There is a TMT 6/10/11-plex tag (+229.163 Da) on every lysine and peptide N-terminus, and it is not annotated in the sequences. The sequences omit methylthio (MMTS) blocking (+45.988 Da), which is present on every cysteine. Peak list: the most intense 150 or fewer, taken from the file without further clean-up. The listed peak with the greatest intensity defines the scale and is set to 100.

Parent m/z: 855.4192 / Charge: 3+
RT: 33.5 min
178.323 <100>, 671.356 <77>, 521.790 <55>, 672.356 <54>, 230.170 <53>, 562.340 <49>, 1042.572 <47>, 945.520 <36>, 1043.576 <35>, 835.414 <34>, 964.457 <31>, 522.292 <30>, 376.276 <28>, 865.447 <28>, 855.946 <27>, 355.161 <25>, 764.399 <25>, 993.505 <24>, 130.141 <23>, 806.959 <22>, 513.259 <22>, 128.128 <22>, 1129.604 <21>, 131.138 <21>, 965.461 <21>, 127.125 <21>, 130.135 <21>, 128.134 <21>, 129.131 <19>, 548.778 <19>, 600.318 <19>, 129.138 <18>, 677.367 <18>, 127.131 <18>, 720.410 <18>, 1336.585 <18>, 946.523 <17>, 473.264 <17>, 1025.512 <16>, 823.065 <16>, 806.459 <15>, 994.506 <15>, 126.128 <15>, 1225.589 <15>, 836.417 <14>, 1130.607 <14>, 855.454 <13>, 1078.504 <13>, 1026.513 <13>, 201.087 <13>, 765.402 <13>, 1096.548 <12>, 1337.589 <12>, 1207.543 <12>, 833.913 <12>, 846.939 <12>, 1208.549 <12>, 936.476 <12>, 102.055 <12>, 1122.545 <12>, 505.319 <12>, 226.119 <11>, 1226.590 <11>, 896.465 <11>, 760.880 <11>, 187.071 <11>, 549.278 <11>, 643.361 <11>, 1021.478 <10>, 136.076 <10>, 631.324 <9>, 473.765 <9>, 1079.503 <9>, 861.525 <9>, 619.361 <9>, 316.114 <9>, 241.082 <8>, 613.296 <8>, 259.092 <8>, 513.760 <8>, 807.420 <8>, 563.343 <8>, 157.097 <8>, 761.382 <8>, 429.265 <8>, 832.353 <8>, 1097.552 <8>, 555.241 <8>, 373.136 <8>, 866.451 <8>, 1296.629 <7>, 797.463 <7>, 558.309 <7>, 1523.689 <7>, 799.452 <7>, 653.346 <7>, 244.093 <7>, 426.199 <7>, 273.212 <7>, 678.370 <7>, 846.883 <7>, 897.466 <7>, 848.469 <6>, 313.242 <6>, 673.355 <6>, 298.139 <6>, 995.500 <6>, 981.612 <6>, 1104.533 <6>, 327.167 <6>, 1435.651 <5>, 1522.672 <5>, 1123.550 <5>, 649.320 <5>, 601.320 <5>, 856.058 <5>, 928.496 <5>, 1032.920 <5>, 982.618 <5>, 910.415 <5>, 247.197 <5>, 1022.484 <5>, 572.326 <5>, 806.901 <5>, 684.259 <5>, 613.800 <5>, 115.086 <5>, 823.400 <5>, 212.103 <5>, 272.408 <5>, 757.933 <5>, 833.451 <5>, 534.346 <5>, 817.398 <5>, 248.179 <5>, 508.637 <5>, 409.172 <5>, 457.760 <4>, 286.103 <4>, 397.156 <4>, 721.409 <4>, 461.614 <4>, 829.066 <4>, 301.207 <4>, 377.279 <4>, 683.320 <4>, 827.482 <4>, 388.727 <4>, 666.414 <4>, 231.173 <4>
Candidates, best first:
* AQENYEGGEEVSPPQTKDQ [very strong, 99%]
Modified residues: only the fixed ones
Calculated monoisotopic mass: 2563.2444 Da
Intensity explained: 43%
Source protein: Ubiquitin specific peptidase 9, X chromosome (Usp9x, G3UZS3)
Protein positions: 327-345
Taxon: Mus musculus
Residues the ladder does not order: N4-Y5, K17-Q19
Annotation:
  619.361 y3 +KDQ
  720.410 y4 +T
  848.469 y5 +Q
  945.520 y6 +P
  473.264 y6++
  1042.572 y7 +P
  521.790 y7++
  1129.604 y8 +S
  301.207 b1 +A
  429.265 b2 +Q
  558.309 b3 +E
  835.414 b5 +NY
  964.457 b6 +E
  1021.478 b7 +G
  1078.504 b8 +G
  1207.543 b9 +E
  1336.585 b10 +E
  1435.651 b11 +V
  244.093 y2-H2O
  928.496 y6-NH3
  817.398 b5-H2O
  273.212 a1
  807.420 a5
  316.114 GEE internal
  327.167 PQT internal
  373.136 EGGE internal
  799.452 PQTKD internal
  102.055 E immonium
  136.076 Y immonium
  230.170 intact tag
  126.128 reporter
  127.125 reporter
  127.131 reporter
  128.128 reporter
  128.134 reporter
  129.131 reporter
  129.138 reporter
  130.135 reporter
  130.141 reporter
  131.138 reporter
  231.173 intact tag iso1
  473.765 y6++ iso1
  522.292 y7++ iso1
  721.409 y4 iso1
  836.417 b5 iso1
  946.523 y6 iso1
  965.461 b6 iso1
  1022.484 b7 iso1
  1043.576 y7 iso1
  1079.503 b8 iso1
  1130.607 y8 iso1
  1208.549 b9 iso1
  1337.589 b10 iso1

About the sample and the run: Organism of origin: Mus musculus. Conditions of this sample: strain: C57BL/6J; material: quadriceps muscle; extract: TiO2 phosphopeptide enrichment (acetyl-lysine flow-through); sex: male; mixed groups: young, aged, aged + Corylin, pooled reference. Protease used: trypsin. Instrument: Orbitrap Fusion Lumos.